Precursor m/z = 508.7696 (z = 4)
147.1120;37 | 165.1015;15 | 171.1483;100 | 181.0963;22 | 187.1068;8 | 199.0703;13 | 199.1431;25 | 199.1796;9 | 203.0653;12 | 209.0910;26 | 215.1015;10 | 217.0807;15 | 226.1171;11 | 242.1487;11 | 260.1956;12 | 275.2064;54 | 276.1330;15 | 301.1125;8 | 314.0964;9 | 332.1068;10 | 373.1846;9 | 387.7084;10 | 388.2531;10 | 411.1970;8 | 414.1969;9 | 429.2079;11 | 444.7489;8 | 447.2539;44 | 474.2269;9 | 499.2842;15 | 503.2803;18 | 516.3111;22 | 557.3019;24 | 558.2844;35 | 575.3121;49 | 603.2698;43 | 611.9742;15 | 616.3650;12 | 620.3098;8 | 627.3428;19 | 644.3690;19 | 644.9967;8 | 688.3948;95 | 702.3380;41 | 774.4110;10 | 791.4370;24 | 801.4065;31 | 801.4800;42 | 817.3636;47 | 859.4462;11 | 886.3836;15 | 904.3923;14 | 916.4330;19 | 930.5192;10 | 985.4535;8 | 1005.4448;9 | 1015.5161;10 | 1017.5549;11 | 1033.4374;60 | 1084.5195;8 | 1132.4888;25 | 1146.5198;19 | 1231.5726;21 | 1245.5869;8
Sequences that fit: {"VVSRTEEVDSEIIQGDKK": "98%"}
Elemental formula: C85H146N24O33; Calculated monoisotopic mass: 2031.0484 Da; Precursor mass error: +0.4 ppm; Share of listed intensity explained: 54%; Protein: Keratin 97 (LOC115578798, A0A671TRP5); Protein positions: 413-430; Organism: Sparus aurata; Observed mass: 2031.049 Da; Order not shown by the fragments: S3-E7, V8-D9, G15-D16
Identified fragments: 171.1483 -> a2+; 688.3948 -> y6+; 275.2064 -> y2+; 575.3121 -> y5+; 447.2539 -> y4+; 801.4800 -> y7+; 147.1120 -> y1+; 558.2844 -> y5-NH3+; 801.4065 -> b7+; 199.1431 -> b2+; 557.3019 -> y5-H2O+; 1231.5726 -> b11+; 217.0807 -> SE internal; 611.9742 -> y16+++; 199.0703 -> SE-H2O internal; 203.0653 -> DS internal; 429.2079 -> QGDK internal; 242.1487 -> IQ internal; 1017.5549 -> y9+; 332.1068 -> DSE internal; 930.5192 -> y8+; 215.1015 -> VD internal; 414.1969 -> IQGD internal; 474.2269 -> SRTE internal; 314.0964 -> DSE-H2O internal; 644.9967 -> y17+++; 301.1125 -> QGD internal; 187.1068 -> y3-NH3++; 1084.5195 -> b10-H2O+

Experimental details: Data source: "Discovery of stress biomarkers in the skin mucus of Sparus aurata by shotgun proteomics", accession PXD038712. The origin of the sample is Sparus aurata. Experimental condition: material: skin mucus; treatment: hypoxia. The proteins had been digested by trypsin. Instrument | Q Exactive.